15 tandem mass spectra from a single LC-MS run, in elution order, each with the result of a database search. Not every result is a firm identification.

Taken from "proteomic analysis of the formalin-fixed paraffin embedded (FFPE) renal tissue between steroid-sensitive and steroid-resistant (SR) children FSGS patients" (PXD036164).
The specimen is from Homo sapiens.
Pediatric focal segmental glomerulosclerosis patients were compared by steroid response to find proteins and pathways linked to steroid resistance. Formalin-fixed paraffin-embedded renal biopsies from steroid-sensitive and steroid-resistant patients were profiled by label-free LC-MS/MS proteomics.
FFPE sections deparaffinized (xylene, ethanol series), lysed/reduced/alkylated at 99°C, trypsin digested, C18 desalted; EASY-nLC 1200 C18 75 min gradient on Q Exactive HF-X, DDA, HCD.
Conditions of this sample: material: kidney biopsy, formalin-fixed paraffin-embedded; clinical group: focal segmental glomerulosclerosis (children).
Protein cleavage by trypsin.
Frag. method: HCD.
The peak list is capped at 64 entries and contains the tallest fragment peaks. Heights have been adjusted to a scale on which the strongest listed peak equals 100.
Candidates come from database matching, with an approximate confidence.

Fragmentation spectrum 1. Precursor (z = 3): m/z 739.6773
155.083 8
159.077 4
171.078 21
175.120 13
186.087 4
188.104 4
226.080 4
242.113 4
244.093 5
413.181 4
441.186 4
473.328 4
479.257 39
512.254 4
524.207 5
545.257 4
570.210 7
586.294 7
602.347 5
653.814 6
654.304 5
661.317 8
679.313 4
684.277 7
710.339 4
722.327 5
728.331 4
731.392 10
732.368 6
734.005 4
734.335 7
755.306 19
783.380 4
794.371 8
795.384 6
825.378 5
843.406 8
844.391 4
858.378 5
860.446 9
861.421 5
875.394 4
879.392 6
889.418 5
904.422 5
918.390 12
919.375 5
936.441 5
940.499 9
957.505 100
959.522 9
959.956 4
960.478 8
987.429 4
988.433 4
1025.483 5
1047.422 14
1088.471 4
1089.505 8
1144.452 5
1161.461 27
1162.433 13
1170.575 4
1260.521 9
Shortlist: {"SSEHENAYENVPEEEGK[Methyl]VR": 0.45, "SSEHENAYENVPE[Methyl]EEGKVR": 0.15, "SSEHENAYENVPEE[Methyl]EGKVR": 0.15, "SSEHENAYENVPEEE[Methyl]GKVR": 0.15}
These differ only in where the modification sits.
Peak assignments for the first candidate: 175.120 [y1+] | 473.328 [y4+] | 731.392 [y6+] | 860.446 [y7+] | 957.505 [y8+] | 479.257 [y8++] | 570.210 [b5+] | 755.306 [b7+] | 1047.422 [b9+] | 524.207 [b9++] | 1161.461 [b10+] | 1260.521 [b11+] | 843.406 [y7-NH3+] | 734.005 [precursor-NH3+++] | 186.087 [int(NA)] | 244.093 [int(EN)] | 734.335 [precursor-NH3+++ 13C]

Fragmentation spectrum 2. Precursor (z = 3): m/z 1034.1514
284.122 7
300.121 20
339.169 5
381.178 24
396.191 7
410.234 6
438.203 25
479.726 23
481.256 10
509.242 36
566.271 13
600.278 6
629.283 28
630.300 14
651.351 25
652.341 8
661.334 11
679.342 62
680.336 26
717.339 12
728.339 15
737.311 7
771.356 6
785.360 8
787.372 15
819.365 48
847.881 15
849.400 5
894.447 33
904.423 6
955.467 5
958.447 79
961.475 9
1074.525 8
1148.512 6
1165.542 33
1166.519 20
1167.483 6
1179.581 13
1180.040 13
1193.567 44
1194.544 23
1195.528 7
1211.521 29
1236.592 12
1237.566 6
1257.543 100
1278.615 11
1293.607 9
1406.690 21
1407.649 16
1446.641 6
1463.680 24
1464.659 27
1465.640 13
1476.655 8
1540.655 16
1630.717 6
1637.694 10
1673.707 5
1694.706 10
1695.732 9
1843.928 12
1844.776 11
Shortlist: {"GLP[Oxidation]GPP[Oxidation]GAP[Oxidation]GPQGFQGPPGEP[Oxidation]GEP[Oxidation]GASGPM[Oxidation]GPR": 0.35}
Peak assignments: 630.300 [y6+] | 717.339 [y7+] | 958.447 [y10+] | 479.726 [y10++] | 1257.543 [y13+] | 629.283 [y13++] | 1540.655 [y16+] | 1637.694 [y17+] | 819.365 [y17++] | 847.881 [y18++] | 1211.521 [y25++] | 1465.640 [y31++] | 679.342 [b8+] | 849.400 [b10+] | 1074.525 [b12+] | 1278.615 [b14+] | 1406.690 [b15+] | 1463.680 [b16+] | 771.356 [y8-NH3+] | 894.447 [y10-CH4SO+] | 661.334 [b8-H2O+] | 1446.641 [b16-NH3+] | 651.351 [a8+] | 284.122 [int(PGE)] | 300.121 [int(GEP[Oxidation])] | 339.169 [int(PP[Oxidation]GA)] | 381.178 [int(P[Oxidation]GPP[Oxidation])] | 396.191 [int(P[Oxidation]GPQ)] | 600.278 [int(P[Oxidation]GPQGF)]

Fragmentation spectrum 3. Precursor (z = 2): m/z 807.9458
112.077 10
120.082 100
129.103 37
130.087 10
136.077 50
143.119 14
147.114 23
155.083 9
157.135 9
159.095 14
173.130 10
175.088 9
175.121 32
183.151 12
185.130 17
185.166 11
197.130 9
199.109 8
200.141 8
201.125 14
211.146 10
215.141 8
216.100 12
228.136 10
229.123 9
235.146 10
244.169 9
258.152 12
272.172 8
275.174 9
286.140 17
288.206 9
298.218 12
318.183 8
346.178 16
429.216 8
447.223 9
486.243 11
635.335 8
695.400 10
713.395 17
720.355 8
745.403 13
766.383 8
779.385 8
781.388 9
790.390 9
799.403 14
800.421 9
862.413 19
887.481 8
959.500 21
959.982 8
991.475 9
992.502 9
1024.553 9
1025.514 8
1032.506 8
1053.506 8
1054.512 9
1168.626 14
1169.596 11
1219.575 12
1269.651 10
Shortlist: no peptide assigned

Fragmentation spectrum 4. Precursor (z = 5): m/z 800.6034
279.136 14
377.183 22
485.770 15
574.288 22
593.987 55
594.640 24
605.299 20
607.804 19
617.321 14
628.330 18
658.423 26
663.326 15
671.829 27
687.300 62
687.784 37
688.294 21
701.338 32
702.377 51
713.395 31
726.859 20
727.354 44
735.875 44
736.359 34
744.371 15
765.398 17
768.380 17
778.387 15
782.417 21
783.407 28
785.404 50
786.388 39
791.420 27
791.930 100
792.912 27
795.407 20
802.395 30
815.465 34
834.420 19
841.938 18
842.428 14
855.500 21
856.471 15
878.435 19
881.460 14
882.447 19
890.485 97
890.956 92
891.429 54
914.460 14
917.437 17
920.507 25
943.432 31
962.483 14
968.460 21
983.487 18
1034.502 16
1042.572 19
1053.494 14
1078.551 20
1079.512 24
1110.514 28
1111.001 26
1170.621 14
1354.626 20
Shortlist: {"VYNLDFNPPHVHGIDDVTGEPLVQQEDDK[Methyl]PEAVAAR": 0.35}
Peak assignments: 713.395 [y7+] | 855.500 [y8+] | 485.770 [y9++] | 607.804 [y11++] | 671.829 [y12++] | 735.875 [y13++] | 785.404 [y14++] | 841.938 [y15++] | 593.987 [y16+++] | 983.487 [y18++] | 377.183 [b3+] | 605.299 [b5+] | 802.395 [b14++] | 917.437 [b16++] | 1110.514 [b20++] | 663.326 [y12-NH3++] | 726.859 [y13-H2O++] | 727.354 [y13-NH3++] | 881.460 [y16-H2O++]

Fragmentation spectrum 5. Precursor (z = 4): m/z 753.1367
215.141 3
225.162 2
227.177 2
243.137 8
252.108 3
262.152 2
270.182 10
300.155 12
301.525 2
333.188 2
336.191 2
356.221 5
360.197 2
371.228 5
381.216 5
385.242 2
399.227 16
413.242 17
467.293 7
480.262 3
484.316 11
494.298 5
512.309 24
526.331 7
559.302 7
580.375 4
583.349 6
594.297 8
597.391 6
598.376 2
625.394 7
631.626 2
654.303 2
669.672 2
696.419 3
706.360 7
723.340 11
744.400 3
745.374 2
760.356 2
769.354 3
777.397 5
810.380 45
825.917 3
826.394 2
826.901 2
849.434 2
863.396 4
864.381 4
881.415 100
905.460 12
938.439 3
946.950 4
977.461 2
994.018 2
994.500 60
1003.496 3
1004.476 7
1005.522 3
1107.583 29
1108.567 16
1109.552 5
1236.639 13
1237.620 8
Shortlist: {"NHGVVM[Oxidation]PDANK[Methyl]ENTLNQLVGAAFGAAGQR": 0.20, "NHGVVM[Oxidation]PDANKE[Methyl]NTLNQLVGAAFGAAGQR": 0.10, "NHGVVM[Oxidation]PD[Methyl]ANKENTLNQLVGAAFGAAGQR": 0.05}
These differ only in where the modification sits.
Peak assignments for the first candidate: 360.197 [y3+] | 559.302 [y6+] | 706.360 [y7+] | 777.397 [y8+] | 905.460 [y10+] | 252.108 [b2+] | 654.303 [b6+] | 769.354 [b14++] | 946.950 [b17++] | 631.626 [b17+++] | 1003.496 [b18++] | 760.356 [b14-H2O++] | 938.439 [b17-NH3++] | 994.500 [b18-H2O++] | 270.182 [int(LVG)]

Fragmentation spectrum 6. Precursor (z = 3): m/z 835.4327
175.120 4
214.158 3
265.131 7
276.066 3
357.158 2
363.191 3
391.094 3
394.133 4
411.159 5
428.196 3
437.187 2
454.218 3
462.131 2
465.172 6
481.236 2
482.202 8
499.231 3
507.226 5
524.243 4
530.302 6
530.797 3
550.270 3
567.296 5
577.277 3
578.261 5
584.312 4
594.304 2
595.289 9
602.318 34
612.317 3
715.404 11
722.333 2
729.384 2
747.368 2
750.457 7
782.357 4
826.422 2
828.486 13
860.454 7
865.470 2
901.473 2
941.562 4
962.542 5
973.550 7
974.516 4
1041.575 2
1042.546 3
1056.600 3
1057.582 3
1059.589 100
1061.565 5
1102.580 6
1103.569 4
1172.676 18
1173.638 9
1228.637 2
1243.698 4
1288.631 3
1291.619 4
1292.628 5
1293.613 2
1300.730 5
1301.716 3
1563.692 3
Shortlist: {"AK[Methyl]PYEGSILEADC[Carbamidomethyl]DILIPAASEK": 0.80, "AKPYE[Methyl]GSILEADC[Carbamidomethyl]DILIPAASEK": 0.05}
These differ only in where the modification sits.
Peak assignments for the first candidate: 363.191 [y3+] | 602.318 [y6+] | 715.404 [y7+] | 828.486 [y8+] | 941.562 [y9+] | 1056.600 [y10+] | 214.158 [b2+] | 747.368 [b7+] | 860.454 [b8+] | 973.550 [b9+] | 1102.580 [b10+] | 1173.638 [b11+] | 1288.631 [b12+] | 1563.692 [b14+] | 782.357 [b14++] | 584.312 [y6-H2O+] | 391.094 [int(DC[Carbamidomethyl]D)] | 462.131 [int(ADC[Carbamidomethyl]D)]

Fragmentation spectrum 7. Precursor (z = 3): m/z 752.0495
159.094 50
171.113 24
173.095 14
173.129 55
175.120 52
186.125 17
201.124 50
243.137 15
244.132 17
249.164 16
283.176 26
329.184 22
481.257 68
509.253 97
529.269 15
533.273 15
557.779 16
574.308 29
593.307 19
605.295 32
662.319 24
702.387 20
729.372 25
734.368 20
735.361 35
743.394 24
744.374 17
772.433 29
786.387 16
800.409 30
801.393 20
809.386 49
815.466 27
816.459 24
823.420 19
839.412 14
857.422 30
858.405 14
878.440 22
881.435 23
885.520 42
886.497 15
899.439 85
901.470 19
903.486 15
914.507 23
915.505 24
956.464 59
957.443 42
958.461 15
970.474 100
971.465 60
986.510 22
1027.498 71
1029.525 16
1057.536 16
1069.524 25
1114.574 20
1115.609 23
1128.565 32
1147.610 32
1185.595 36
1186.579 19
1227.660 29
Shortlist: {"TVQPKPDYGAAVAFFEE[Carbamidomethyl]TAR": 0.65}
Peak assignments: 175.120 [y1+] | 533.273 [y4+] | 662.319 [y5+] | 809.386 [y6+] | 956.464 [y7+] | 1027.498 [y8+] | 201.124 [b2+] | 329.184 [b3+] | 986.510 [b9+] | 1057.536 [b10+] | 529.269 [b10++] | 1128.565 [b11+] | 1227.660 [b12+] | 173.129 [a2+]

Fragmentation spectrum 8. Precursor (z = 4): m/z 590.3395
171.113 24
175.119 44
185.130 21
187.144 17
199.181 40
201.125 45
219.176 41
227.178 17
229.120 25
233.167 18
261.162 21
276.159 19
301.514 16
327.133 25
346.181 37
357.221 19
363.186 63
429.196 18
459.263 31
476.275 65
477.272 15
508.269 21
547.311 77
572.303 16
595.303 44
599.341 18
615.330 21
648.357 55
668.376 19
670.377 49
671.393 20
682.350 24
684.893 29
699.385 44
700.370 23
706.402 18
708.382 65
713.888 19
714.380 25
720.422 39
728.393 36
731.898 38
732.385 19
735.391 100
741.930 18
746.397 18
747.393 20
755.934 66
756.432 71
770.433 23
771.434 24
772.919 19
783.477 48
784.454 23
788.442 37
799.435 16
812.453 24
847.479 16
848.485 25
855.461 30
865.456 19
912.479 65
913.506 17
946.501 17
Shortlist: {"LKDLEALLNSK[Methyl]EAALSTALSEK": 0.65, "LKDLEALLNSKE[Methyl]AALSTALSEK": 0.25}
These differ only in where the modification sits.
Peak assignments for the first candidate: 276.159 [y2+] | 363.186 [y3+] | 476.275 [y4+] | 547.311 [y5+] | 648.357 [y6+] | 735.391 [y7+] | 848.485 [y8+] | 731.898 [y14++] | 788.442 [y15++] | 706.402 [y20+++] | 357.221 [b3+] | 599.341 [b5+] | 670.377 [b6+] | 783.477 [b7+] | 684.893 [b12++] | 720.422 [b13++] | 755.934 [b14++] | 847.479 [b16-NH3++] | 756.432 [b14++ 13C]

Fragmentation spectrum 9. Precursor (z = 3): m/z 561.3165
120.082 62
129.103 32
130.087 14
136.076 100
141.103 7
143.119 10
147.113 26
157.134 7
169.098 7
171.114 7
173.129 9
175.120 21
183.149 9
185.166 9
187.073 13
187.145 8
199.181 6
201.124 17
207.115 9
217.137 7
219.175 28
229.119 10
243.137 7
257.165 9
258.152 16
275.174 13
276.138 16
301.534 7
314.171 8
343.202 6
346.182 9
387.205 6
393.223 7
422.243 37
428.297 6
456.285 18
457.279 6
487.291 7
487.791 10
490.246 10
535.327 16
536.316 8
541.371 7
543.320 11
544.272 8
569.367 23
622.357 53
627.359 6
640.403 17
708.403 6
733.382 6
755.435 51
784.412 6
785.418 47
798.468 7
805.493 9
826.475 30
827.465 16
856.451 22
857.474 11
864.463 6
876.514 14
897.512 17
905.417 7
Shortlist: {"KVDIIADAAYSIFQK": 0.99}
Elemental formula: C78H124N18O23 | Intensity explained: 66% | Cleavages seen: 12 of 14 | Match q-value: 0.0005
Peak assignments: 147.113 [y1+] | 275.174 [y2+] | 422.243 [y3+] | 535.327 [y4+] | 622.357 [y5+] | 785.418 [y6+] | 393.223 [y6++] | 856.451 [y7+] | 343.202 [b3+] | 456.285 [b4+] | 569.367 [b5+] | 640.403 [b6+] | 755.435 [b7+] | 826.475 [b8+] | 897.512 [b9+] | 129.103 [y1-H2O+] | 130.087 [y1-NH3+] | 257.165 [y2-H2O+] | 541.371 [a5+] | 173.129 [int(SI-CO)] | 187.073 [int(AD)] | 201.124 [int(SI)] | 229.119 [int(DI)] | 276.138 [int(FQ)] | 120.082 [imm F] | 136.076 [imm Y]

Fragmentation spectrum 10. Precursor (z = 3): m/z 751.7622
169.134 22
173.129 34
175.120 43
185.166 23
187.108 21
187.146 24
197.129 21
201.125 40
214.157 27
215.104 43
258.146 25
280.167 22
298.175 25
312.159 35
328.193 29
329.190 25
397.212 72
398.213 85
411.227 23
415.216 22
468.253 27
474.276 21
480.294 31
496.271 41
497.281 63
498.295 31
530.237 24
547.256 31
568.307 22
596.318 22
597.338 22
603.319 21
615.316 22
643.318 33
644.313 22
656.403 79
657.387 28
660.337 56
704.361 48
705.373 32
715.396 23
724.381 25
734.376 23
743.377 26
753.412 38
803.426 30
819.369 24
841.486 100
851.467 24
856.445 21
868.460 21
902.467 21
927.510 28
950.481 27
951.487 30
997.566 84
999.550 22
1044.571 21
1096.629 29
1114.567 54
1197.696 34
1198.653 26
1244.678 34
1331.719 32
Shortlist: {"FGNEVIPVTVTVK[Formyl]GQPDVVVK": 0.40}
Peak assignments: 173.129 [y3++] | 656.403 [y6+] | 841.486 [y8+] | 997.566 [y9+] | 1096.629 [y10+] | 1197.696 [y11+] | 547.256 [b5+] | 660.337 [b6+] | 856.445 [b8+] | 1044.571 [y20-H2O++] | 530.237 [b5-NH3+] | 643.318 [b6-NH3+] | 280.167 [int(PVT-H2O)] | 298.175 [int(PVT)] | 312.159 [int(PDV)] | 411.227 [int(PDVV)] | 498.295 [int(PVTVT)]

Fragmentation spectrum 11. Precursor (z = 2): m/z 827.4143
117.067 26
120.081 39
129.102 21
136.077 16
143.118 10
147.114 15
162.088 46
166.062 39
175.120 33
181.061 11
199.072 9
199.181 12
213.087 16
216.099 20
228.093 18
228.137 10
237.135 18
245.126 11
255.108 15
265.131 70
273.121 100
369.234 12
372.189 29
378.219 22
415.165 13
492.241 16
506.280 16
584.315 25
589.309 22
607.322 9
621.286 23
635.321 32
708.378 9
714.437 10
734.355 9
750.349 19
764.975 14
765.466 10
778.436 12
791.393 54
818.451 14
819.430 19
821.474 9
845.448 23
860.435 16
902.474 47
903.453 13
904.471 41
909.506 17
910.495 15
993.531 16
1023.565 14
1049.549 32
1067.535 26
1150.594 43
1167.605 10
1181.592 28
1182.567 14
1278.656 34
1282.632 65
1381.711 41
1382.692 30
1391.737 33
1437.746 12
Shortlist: {"[Carbamidomethyl]-SQVTNYLGIEWMR": 0.70}
Peak assignments: 175.120 [y1+] | 492.241 [y3+] | 621.286 [y4+] | 734.355 [y5+] | 791.393 [y6+] | 904.471 [y7+] | 1067.535 [y8+] | 1181.592 [y9+] | 1282.632 [y10+] | 1381.711 [y11+] | 273.121 [b2+] | 372.189 [b3+] | 750.349 [b6+] | 1049.549 [y8-H2O+] | 255.108 [b2-H2O+] | 117.067 [a1+] | 245.126 [a2+] | 136.077 [imm Y]

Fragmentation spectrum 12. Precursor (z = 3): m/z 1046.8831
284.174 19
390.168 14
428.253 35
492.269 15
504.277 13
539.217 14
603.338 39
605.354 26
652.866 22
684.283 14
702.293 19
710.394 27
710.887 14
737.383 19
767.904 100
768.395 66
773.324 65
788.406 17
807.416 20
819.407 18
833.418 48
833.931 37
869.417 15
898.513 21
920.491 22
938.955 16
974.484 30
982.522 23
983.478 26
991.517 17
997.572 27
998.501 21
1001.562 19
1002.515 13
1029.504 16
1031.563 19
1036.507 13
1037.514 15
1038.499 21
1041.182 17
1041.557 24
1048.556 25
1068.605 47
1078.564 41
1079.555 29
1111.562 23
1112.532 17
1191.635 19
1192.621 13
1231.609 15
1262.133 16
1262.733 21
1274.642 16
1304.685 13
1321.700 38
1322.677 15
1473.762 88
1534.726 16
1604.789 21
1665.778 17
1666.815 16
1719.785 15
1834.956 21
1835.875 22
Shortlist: {"K[Methyl]VADALTNAVAHVDDMPNALSALSDLHAHK": 0.65, "KVAD[Methyl]ALTNAVAHVDDMPNALSALSDLHAHK": 0.20}
These differ only in where the modification sits.
Peak assignments for the first candidate: 284.174 [y2+] | 492.269 [y4+] | 605.354 [y5+] | 807.416 [y7+] | 920.491 [y8+] | 991.517 [y9+] | 1078.564 [y10+] | 1191.635 [y11+] | 1473.762 [y14+] | 737.383 [y14++] | 1604.789 [y15+] | 428.253 [b4+] | 898.513 [b9+] | 997.572 [b10+] | 1068.605 [b11+] | 603.338 [b12++] | 652.866 [b13++] | 710.394 [b14++] | 767.904 [b15++] | 833.418 [b16++] | 938.955 [b18++] | 974.484 [b19++] | 1112.532 [y21-NH3++] | 1041.182 [precursor-NH3+++]

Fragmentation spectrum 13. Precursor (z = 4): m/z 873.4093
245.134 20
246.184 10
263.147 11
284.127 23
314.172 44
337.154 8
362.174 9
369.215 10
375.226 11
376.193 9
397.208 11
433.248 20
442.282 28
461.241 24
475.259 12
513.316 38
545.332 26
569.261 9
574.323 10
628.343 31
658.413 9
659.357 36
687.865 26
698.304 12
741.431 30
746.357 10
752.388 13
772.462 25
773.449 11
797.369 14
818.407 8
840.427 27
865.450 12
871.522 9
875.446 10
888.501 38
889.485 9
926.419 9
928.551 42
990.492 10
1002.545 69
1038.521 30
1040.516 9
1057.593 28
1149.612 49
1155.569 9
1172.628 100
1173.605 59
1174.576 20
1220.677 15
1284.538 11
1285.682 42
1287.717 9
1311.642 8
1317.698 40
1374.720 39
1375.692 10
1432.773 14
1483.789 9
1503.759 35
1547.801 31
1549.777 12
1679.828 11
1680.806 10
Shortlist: {"SHC[Carbamidomethyl]IAEVENDEMPADLPSLAADFVESK[Methyl]DVC[Carbamidomethyl]K": 0.20, "SHC[Carbamidomethyl]IAEVENDEMPADLPSLAADFVE[Methyl]SKDVC[Carbamidomethyl]K": 0.05, "SHC[Carbamidomethyl]IAEVENDEMPADLPSLAAD[Methyl]FVESKDVC[Carbamidomethyl]K": 0.05, "SHC[Carbamidomethyl]IAEVENDEMPADLPSLAADFVESKD[Methyl]VC[Carbamidomethyl]K": 0.05}
These differ only in where the modification sits.
Peak assignments for the first candidate: 1311.642 [y11+] | 1679.828 [y15+] | 840.427 [y15++] | 1038.521 [y19++] | 569.261 [b5+] | 698.304 [b6+] | 797.369 [b7+] | 926.419 [b8+] | 1284.538 [b11+]

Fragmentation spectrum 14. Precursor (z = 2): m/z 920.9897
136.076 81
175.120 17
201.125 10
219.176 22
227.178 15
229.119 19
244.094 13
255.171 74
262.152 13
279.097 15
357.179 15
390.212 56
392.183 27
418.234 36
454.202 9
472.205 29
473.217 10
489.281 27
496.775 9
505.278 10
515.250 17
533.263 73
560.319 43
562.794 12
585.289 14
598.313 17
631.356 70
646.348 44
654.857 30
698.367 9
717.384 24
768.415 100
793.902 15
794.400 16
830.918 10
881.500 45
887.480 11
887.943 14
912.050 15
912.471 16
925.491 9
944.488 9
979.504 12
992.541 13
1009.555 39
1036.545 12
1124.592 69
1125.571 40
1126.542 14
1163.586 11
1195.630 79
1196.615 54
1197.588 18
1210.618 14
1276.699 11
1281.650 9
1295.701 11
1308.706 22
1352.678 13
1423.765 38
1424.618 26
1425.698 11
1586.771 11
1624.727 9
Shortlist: {"[Formyl]-LLYDLADQLHAAVGASR": 0.85}
Elemental formula: C81H129N23O26 | Intensity explained: 74% | Cleavages seen: 14 of 16 | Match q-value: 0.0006
Peak assignments: 175.120 [y1+] | 262.152 [y2+] | 390.212 [y4+] | 489.281 [y5+] | 560.319 [y6+] | 631.356 [y7+] | 768.415 [y8+] | 881.500 [y9+] | 1009.555 [y10+] | 505.278 [y10++] | 1124.592 [y11+] | 562.794 [y11++] | 1195.630 [y12+] | 598.313 [y12++] | 1308.706 [y13+] | 654.857 [y13++] | 793.902 [y15++] | 255.171 [b2+] | 418.234 [b3+] | 533.263 [b4+] | 646.348 [b5+] | 717.384 [b6+] | 1210.618 [b10+] | 1281.650 [b11+] | 1352.678 [b12+] | 992.541 [y10-NH3+] | 496.775 [y10-NH3++] | 515.250 [b4-H2O+] | 227.178 [a2+] | 912.471 [precursor-NH3++] | 201.125 [int(DL-CO)] | 229.119 [int(DL)] | 244.094 [int(DQ)] | 279.097 [int(YD)] | 357.179 [int(DQL)] | 392.183 [int(LYD)] | 136.076 [imm Y] | 794.400 [y15++ 13C]

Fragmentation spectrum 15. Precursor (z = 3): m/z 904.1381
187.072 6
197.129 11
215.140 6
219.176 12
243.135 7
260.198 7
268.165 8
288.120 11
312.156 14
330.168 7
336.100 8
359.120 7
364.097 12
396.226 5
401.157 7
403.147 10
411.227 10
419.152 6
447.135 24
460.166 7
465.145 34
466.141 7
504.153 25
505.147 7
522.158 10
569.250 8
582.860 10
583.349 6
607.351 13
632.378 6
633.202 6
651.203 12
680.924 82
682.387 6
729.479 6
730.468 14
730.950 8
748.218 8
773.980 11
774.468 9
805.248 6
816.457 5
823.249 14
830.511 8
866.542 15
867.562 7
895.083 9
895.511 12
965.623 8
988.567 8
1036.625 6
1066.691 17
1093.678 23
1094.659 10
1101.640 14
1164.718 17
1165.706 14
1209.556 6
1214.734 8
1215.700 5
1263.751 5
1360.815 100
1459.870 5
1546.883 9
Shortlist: {"C[Pyro-carbamidomethyl]GYTGEDGVEISVPVAGAVHLATAILK": 0.70}
Peak assignments: 260.198 [y2+] | 729.479 [y7+] | 866.542 [y8+] | 965.623 [y9+] | 1093.678 [y11+] | 1164.718 [y12+] | 582.860 [y12++] | 1360.815 [y14+] | 680.924 [y14++] | 730.468 [y15++] | 773.980 [y16++] | 830.511 [y17++] | 364.097 [b3+] | 465.145 [b4+] | 522.158 [b5+] | 651.203 [b6+] | 823.249 [b8+] | 447.135 [b4-H2O+] | 504.153 [b5-H2O+] | 633.202 [b6-H2O+] | 748.218 [b7-H2O+] | 805.248 [b8-H2O+] | 336.100 [a3+] | 187.072 [int(GE)] | 197.129 [int(VP)] | 215.140 [int(EI-CO)] | 243.135 [int(EI)] | 268.165 [int(PVA)] | 288.120 [int(TGE)] | 312.156 [int(EIS-H2O)] | 330.168 [int(EIS)] | 359.120 [int(GEDG)] | 396.226 [int(PVAGA)] | 403.147 [int(TGED)]